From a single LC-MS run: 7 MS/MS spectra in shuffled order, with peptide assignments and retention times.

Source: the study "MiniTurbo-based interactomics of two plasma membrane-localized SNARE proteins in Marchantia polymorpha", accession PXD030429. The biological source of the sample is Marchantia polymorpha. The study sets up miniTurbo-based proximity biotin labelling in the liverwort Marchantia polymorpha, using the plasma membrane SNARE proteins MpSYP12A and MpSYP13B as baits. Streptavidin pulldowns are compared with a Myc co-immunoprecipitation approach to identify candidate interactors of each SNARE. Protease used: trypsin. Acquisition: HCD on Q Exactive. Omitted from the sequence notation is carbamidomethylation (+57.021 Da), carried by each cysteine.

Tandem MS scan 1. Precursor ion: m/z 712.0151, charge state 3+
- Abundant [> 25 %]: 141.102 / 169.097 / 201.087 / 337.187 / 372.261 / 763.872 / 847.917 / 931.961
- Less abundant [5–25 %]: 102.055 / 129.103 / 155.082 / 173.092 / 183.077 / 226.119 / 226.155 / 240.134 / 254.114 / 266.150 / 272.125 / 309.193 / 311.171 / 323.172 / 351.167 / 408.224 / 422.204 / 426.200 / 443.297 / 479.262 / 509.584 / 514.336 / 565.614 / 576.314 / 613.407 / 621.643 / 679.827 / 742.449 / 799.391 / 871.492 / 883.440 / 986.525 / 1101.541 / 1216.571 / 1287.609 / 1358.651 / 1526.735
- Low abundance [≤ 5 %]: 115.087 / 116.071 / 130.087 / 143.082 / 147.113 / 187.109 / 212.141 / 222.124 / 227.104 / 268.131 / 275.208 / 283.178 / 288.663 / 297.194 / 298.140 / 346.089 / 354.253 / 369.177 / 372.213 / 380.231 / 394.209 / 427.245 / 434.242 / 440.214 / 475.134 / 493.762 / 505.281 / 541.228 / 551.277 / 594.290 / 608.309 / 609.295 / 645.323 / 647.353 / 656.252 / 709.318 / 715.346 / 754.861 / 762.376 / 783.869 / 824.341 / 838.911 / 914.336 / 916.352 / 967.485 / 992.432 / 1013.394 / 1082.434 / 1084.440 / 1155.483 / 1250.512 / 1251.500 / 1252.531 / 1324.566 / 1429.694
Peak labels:
m/z 147.113: y1 +K
m/z 275.208: y2 +K
m/z 372.261: y3 +P
m/z 443.297: y4 +A
m/z 514.336: y5 +A
m/z 613.407: y6 +V
m/z 742.449: y7 +E
m/z 871.492: y8 +E
m/z 986.525: y9 +D
m/z 493.762: y9++
m/z 1101.541: y10 +D
m/z 551.277: y10++
m/z 1216.571: y11 +D
m/z 1287.609: y12 +A
m/z 1358.651: y13 +A
m/z 679.827: y13++
m/z 1429.694: y14 +A
m/z 715.346: y14++
m/z 1526.735: y15 +P
m/z 763.872: y15++
m/z 799.391: y16++ +A
m/z 847.917: y17++ +P
m/z 883.440: y18++ +A
m/z 931.961: y19++ +P
m/z 621.643: y19+++
m/z 967.485: y20++ +A
m/z 645.323: y20+++
m/z 201.087: b2 +EA
m/z 272.125: b3 +A
m/z 369.177: b4 +P
m/z 440.214: b5 +A
m/z 608.309: b7 +PA
m/z 129.103: y1-H2O
m/z 130.087: y1-NH3
m/z 354.253: y3-H2O
m/z 427.245: y8-H2O++
m/z 754.861: y15-H2O++
m/z 838.911: y17-H2O++
m/z 183.077: b2-H2O
m/z 254.114: b3-H2O
m/z 351.167: b4-H2O
m/z 422.204: b5-H2O
m/z 102.055: a1
m/z 173.092: a2
m/z 115.087: int AA-CO
m/z 141.102: int AP-CO
m/z 143.082: int AA
m/z 169.097: int AP
m/z 226.155: int PK
m/z 240.134: int AAP
m/z 266.150: int PAP
m/z 297.194: int APK
m/z 311.171: int AAPA
m/z 337.187: int APAP
m/z 346.089: int DDD
m/z 408.224: int PAPAA
m/z 426.200: int PAAAD
m/z 434.242: int PAPAP
m/z 475.134: int DDDE
m/z 479.262: int PAPAAA
m/z 505.281: int PAPAPA
m/z 541.228: int PAAADD
Assignment: EAAPAPAPAAADDDEEVAAPKK, 0.99
Elution time: 41.7 minutes

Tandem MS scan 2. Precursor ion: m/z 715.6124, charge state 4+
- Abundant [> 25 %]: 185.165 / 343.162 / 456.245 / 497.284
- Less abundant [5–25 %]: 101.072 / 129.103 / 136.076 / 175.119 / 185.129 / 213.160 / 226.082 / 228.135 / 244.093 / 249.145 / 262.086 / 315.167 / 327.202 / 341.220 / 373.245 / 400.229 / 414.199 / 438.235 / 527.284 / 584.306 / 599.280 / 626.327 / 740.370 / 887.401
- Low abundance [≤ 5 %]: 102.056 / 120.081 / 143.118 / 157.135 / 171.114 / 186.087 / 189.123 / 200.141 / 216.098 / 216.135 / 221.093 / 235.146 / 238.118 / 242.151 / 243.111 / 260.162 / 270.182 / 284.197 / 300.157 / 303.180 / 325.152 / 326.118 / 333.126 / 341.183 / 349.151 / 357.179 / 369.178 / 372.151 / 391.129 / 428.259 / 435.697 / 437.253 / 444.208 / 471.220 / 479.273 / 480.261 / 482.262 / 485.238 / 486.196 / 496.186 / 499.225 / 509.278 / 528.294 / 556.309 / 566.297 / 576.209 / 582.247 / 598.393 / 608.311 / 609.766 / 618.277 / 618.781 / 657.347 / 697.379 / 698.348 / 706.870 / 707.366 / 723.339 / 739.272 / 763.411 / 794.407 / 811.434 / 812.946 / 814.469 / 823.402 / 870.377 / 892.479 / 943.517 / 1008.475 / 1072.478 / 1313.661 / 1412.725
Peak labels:
m/z 175.119: y1 +R
m/z 303.180: y3 +GA
m/z 400.229: y4 +P
m/z 497.284: y5 +P
m/z 249.145: y5++
m/z 626.327: y6 +E
m/z 740.370: y7 +N
m/z 887.401: y8 +M[Oxidation]
m/z 444.208: y8++
m/z 1072.478: y10 +GQ
m/z 618.277: y11++ +Y
m/z 213.160: b2 +VI
m/z 327.202: b3 +N
m/z 456.245: b4 +E
m/z 584.306: b5 +Q
m/z 698.348: b6 +N
m/z 811.434: b7 +I
m/z 1412.725: b13
m/z 706.870: b13++
m/z 763.411: b14++ +L
m/z 812.946: b15++ +V
m/z 480.261: y5-NH3
m/z 608.311: y6-H2O
m/z 723.339: y7-NH3
m/z 823.402: y8-CH4SO
m/z 870.377: y8-NH3
m/z 435.697: y8-NH3++
m/z 499.225: y9-H2O++
m/z 609.766: y11-NH3++
m/z 438.235: b4-H2O
m/z 566.297: b5-H2O
m/z 794.407: b7-NH3
m/z 185.165: a2
m/z 556.309: a5
m/z 143.118: int VA-CO
m/z 157.135: int AL-CO
m/z 171.114: int VA
m/z 185.129: int AL
m/z 186.087: int GQ
m/z 200.141: int IN-CO
m/z 216.098: int NE-CO
m/z 216.135: int SK
m/z 221.093: int YG
m/z 226.082: int NE-H2O
m/z 228.135: int IN
m/z 243.111: int QN
m/z 244.093: int NE
m/z 262.086: int M[Oxidation]N
m/z 284.197: int VAL
m/z 315.167: int NIS
m/z 333.126: int GQM[Oxidation]
m/z 349.151: int YGQ
m/z 357.179: int INE
m/z 372.151: int NEQ
m/z 391.129: int M[Oxidation]NE
m/z 485.238: int INEQ
m/z 486.196: int NEQN
m/z 496.186: int YGQM[Oxidation]
m/z 101.072: Imm-Q
m/z 102.056: Imm-E
m/z 136.076: Imm-Y
m/z 618.781: y11++ isotope
m/z 707.366: b13++ isotope
Assignment: VINEQNISESKVALVYGQM[Oxidation]NEPPGAR, 0.99
Elution time: 70.9 minutes

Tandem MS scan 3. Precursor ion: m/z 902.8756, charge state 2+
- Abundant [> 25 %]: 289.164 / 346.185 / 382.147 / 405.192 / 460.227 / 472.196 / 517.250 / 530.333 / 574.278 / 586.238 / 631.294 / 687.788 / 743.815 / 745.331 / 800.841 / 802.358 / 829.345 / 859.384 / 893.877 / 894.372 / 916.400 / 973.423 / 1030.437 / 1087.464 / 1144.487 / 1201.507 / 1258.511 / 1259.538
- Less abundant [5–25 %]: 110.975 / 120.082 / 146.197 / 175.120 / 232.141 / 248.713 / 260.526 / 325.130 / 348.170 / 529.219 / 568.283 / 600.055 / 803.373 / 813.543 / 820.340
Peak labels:
m/z 175.120: y1 +R
m/z 232.141: y2 +G
m/z 289.164: y3 +G
m/z 346.185: y4 +G
m/z 460.227: y6 +GG
m/z 517.250: y7 +G
m/z 574.278: y8 +G
m/z 631.294: y9 +G
m/z 745.331: y11 +GG
m/z 802.358: y12 +G
m/z 859.384: y13 +G
m/z 916.400: y14 +G
m/z 973.423: y15 +G
m/z 1030.437: y16 +G
m/z 1087.464: y17 +G
m/z 1144.487: y18 +G
m/z 1201.507: y19 +G
m/z 743.815: y24++
m/z 800.841: y26++ +GG
m/z 829.345: y27++ +G
m/z 472.196: b7-H2O
m/z 529.219: b8-H2O
m/z 586.238: b9-H2O
m/z 893.877: prec-H2O++
m/z 894.372: prec-NH3++
m/z 120.082: Imm-F
Assignment: FGGGGGGGGGGGGGGGGGGGGGGGGGGR, 0.99
Elution time: 8.5 minutes

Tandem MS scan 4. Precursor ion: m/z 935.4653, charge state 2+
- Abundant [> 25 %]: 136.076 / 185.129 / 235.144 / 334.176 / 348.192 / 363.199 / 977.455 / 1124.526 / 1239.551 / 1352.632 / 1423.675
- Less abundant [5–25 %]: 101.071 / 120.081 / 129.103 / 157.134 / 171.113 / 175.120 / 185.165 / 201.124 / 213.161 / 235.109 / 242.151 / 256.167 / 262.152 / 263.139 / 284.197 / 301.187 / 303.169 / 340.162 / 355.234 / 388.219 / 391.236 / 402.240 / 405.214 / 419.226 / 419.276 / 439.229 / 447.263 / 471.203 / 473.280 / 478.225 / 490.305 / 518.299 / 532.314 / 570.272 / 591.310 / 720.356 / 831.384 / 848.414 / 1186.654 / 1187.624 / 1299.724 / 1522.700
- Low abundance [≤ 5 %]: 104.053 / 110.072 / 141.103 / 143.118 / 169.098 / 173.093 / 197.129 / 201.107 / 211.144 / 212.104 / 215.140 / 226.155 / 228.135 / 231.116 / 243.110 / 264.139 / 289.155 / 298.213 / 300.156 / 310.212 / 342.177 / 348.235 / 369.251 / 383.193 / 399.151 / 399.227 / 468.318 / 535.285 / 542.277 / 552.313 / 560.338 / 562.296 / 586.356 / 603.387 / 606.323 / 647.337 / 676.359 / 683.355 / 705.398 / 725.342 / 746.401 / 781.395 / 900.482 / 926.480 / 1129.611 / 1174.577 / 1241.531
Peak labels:
m/z 175.120: y1 +R
m/z 262.152: y2 +S
m/z 363.199: y3 +T
m/z 478.225: y4 +D
m/z 591.310: y5 +L
m/z 720.356: y6 +E
m/z 848.414: y7 +Q
m/z 977.455: y8 +E
m/z 1124.526: y9 +F
m/z 1239.551: y10 +D
m/z 1352.632: y11 +L
m/z 1423.675: y12 +A
m/z 185.129: b2 +LA
m/z 348.192: b3 +Y
m/z 447.263: b4 +V
m/z 518.299: b5 +A
m/z 746.401: b7 +LD
m/z 831.384: y7-NH3
m/z 157.134: a2
m/z 490.305: a5
m/z 143.118: int VA-CO
m/z 171.113: int VA
m/z 235.109: int AY
m/z 235.144: int YV-CO
m/z 263.139: int YV
m/z 284.197: int VAL
m/z 300.156: int ALD
m/z 334.176: int AYV
m/z 399.227: int VALD
m/z 405.214: int AYVA
m/z 101.071: Imm-Q
m/z 120.081: Imm-F
m/z 136.076: Imm-Y
Assignment: LAYVALDFEQELDTSR, 0.99
Elution time: 89.2 minutes

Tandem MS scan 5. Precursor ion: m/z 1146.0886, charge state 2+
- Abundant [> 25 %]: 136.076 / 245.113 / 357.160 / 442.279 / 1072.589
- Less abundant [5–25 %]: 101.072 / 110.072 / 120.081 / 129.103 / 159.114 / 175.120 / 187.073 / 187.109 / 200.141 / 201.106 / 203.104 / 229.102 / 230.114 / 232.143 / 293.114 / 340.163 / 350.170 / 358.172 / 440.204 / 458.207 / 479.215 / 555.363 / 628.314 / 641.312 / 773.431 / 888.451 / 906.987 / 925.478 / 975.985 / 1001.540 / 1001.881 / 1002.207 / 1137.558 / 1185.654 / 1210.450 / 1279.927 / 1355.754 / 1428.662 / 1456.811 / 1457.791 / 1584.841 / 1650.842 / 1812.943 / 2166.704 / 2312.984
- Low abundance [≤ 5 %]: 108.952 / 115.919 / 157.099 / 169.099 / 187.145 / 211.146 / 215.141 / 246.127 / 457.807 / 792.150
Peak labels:
m/z 175.120: y1 +R
m/z 232.143: y2 +G
m/z 442.279: y4 +PI
m/z 555.363: y5 +I
m/z 773.431: y7 +SM
m/z 888.451: y8 +D
m/z 1001.540: y9 +I
m/z 1072.589: y10 +A
m/z 1185.654: y11 +I
m/z 1355.754: y13 +GL
m/z 1456.811: y14 +T
m/z 1812.943: y17 +PMQ
m/z 906.987: y17++
m/z 187.109: b2 +SV
m/z 350.170: b3 +Y
m/z 479.215: b4 +E
m/z 169.099: b2-H2O
m/z 159.114: a2
m/z 1137.558: prec-NH3++
m/z 201.106: int PM-CO
m/z 229.102: int PM
m/z 230.114: int QT
m/z 293.114: int YE
m/z 357.160: int PMQ
m/z 458.207: int PMQT
m/z 628.314: int PMQTGL
m/z 101.072: Imm-Q
m/z 136.076: Imm-Y
Assignment: SVYEPMQTGLIAIDSMIPIGR, 0.99
Elution time: 97.3 minutes

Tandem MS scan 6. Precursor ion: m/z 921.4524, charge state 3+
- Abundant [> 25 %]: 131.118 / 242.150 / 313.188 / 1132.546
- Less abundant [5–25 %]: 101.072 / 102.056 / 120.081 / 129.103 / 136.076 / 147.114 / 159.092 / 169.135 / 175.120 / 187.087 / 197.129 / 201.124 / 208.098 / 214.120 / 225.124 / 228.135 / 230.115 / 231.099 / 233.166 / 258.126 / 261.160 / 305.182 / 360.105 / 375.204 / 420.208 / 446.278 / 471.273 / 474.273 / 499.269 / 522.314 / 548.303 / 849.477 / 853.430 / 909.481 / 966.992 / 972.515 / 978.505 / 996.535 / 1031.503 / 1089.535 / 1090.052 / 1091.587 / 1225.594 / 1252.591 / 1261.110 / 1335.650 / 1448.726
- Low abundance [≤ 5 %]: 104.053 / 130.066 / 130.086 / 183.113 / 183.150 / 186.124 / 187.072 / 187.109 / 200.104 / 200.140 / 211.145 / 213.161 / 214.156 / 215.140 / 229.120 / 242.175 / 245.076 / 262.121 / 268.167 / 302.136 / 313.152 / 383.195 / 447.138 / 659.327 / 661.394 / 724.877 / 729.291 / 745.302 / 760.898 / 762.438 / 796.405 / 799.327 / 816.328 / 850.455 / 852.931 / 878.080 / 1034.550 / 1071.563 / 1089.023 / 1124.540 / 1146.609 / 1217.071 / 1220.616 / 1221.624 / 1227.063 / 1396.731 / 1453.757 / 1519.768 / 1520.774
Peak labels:
m/z 147.114: y1 +K
m/z 305.182: y3 +SA
m/z 420.208: y4 +D
m/z 548.303: y5 +K
m/z 661.394: y6 +L
m/z 762.438: y7 +T
m/z 849.477: y8 +S
m/z 978.505: y9 +E
m/z 1091.587: y10 +L
m/z 1220.616: y11 +E
m/z 1335.650: y12 +D
m/z 1448.726: y13 +L
m/z 724.877: y13++
m/z 1519.768: y14 +A
m/z 852.931: y16++ +NA
m/z 909.481: y17++ +L
m/z 966.992: y18++ +D
m/z 1031.503: y19++ +E
m/z 1089.023: y20++ +D
m/z 1132.546: y21++ +S
m/z 1225.594: y22++ +W
m/z 1261.110: y23++ +A
m/z 242.150: b2 +LQ
m/z 313.188: b3 +A
m/z 499.269: b4 +W
m/z 129.103: y1-H2O
m/z 130.086: y1-NH3
m/z 200.140: y2-H2O
m/z 201.124: y2-NH3
m/z 659.327: y12-H2O++
m/z 1217.071: y22-NH3++
m/z 1252.591: y23-NH3++
m/z 225.124: b2-NH3
m/z 214.156: a2
m/z 471.273: a4
m/z 197.129: int TL-H2O
m/z 200.104: int QA
m/z 215.140: int TL
m/z 228.135: int LN
m/z 229.120: int DL
m/z 245.076: int DE
m/z 258.126: int AW
m/z 360.105: int DED
m/z 447.138: int SDED
m/z 101.072: Imm-Q
m/z 102.056: Imm-E
m/z 159.092: Imm-W
m/z 853.430: y16++ isotope
m/z 1221.624: y11 isotope
m/z 1520.774: y14 isotope
Assignment: LQAWSDEDLNAALDELESTLKDSAK, 0.99
Elution time: 98.0 minutes

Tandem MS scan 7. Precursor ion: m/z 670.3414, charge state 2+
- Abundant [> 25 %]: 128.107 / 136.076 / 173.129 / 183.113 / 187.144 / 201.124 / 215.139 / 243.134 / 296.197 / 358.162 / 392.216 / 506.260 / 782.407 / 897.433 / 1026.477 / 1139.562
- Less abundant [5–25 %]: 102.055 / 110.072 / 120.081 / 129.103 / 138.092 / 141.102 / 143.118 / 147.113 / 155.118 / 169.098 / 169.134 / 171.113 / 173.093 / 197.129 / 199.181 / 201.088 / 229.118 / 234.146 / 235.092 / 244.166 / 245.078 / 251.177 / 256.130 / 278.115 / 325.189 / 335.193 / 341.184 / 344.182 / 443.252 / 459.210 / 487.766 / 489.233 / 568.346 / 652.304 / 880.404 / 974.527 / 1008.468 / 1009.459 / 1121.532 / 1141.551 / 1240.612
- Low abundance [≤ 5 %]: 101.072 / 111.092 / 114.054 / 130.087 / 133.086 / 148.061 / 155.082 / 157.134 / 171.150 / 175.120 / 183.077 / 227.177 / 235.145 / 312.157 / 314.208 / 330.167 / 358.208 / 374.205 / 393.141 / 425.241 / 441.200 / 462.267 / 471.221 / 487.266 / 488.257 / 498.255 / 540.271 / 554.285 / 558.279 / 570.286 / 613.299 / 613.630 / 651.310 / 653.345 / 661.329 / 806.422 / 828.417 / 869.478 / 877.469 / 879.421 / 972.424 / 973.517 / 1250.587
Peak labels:
m/z 147.113: y1 +K
m/z 234.146: y2 +S
m/z 335.193: y3 +T
m/z 392.216: y4 +G
m/z 506.260: y5 +N
m/z 782.407: y7 +LY
m/z 897.433: y8 +D
m/z 1026.477: y9 +E
m/z 1139.562: y10 +L
m/z 570.286: y10++
m/z 1240.612: y11 +T
m/z 201.124: b2 +VT
m/z 314.208: b3 +L
m/z 443.252: b4 +E
m/z 558.279: b5 +D
m/z 129.103: y1-H2O
m/z 130.087: y1-NH3
m/z 374.205: y4-H2O
m/z 489.233: y5-NH3
m/z 651.310: y6-H2O
m/z 879.421: y8-H2O
m/z 880.404: y8-NH3
m/z 1008.468: y9-H2O
m/z 1009.459: y9-NH3
m/z 183.113: b2-H2O
m/z 296.197: b3-H2O
m/z 425.241: b4-H2O
m/z 540.271: b5-H2O
m/z 173.129: a2
m/z 187.144: int TL-CO
m/z 197.129: int TL-H2O
m/z 215.139: int TL
m/z 229.118: int DL
m/z 243.134: int LE
m/z 245.078: int ED
m/z 278.115: int YN
m/z 344.182: int TLE
m/z 358.162: int LED
m/z 459.210: int TLED
m/z 102.055: Imm-E
m/z 136.076: Imm-Y
Assignment: VTLEDLYNGTSK, 0.99
Elution time: 70.8 minutes